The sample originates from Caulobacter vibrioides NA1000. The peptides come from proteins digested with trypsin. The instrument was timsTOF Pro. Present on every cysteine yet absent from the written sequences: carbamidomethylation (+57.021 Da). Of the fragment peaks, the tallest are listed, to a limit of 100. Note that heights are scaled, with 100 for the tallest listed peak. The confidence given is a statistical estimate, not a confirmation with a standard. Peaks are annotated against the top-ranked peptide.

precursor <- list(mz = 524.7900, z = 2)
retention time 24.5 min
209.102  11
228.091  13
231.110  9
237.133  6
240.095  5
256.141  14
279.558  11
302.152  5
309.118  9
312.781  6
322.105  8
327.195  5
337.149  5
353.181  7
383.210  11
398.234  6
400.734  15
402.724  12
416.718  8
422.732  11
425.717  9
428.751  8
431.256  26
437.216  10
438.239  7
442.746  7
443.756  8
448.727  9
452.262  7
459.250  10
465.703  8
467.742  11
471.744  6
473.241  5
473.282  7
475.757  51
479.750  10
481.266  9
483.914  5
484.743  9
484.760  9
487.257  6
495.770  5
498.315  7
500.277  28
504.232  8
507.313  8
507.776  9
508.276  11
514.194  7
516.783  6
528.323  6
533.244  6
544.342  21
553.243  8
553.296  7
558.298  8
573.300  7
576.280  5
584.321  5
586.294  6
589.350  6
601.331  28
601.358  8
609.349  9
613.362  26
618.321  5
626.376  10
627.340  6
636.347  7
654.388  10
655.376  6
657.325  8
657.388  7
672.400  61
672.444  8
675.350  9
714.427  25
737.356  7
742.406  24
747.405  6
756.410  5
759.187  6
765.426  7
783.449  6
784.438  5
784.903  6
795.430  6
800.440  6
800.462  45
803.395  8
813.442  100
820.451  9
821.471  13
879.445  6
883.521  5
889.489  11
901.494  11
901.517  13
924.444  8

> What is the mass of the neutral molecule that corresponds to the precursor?
1047.565 Da, from (m/z − 1.00728) × 2.

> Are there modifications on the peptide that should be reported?
None to report.

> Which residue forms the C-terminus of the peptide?
K, lysine.

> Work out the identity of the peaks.
  231.110 b2-H2O
  400.734 y7^2+
  431.256 y4
  442.746 y8-NH3^2+
  544.342 y5
  618.321 b5
  655.376 y6-NH3
  672.400 y6
  783.449 y7-NH3
  800.462 y7
  901.517 y8

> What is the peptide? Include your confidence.
FTQQLNGLK (confidence 99%)